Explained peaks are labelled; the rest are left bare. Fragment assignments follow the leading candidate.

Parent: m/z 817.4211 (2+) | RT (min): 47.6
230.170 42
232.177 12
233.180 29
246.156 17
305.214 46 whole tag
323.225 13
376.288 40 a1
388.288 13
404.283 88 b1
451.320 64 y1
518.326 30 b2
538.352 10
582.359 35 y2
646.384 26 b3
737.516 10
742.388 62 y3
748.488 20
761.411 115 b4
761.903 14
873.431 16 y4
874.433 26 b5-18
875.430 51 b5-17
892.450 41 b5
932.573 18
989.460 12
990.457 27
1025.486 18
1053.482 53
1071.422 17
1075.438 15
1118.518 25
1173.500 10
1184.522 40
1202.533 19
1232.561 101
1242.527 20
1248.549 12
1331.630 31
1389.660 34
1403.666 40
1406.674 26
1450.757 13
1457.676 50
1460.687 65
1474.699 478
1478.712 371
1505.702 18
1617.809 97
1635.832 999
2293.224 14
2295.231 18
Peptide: (tmtpro)-VNQDMC(cam)MK(tmtpro), almost certain
Modifications: a TMTpro tag on the N-terminus, carbamidomethylation on C6 and a TMTpro tag on K8
Elemental formula: C55[13C]14H118N14[15N]4O20S3
Calculated mass: 1632.8283 Da
Precursor mass error: -0.4 ppm
Intensity explained: 19%
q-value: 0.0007
Source protein: Lambda-crystallin homolog (Cryl1, Q811X6)
Residues: 280-287
Species: Rattus norvegicus
Order taken from the database: none

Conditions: The sample comes from Rattus norvegicus. Sample details: material: hippocampus; time: aged (70 weeks old at start); tmt mix: ethanol gavage and water gavage rats; fraction: 4. Protease used: trypsin. Data acquired on Q Exactive HF.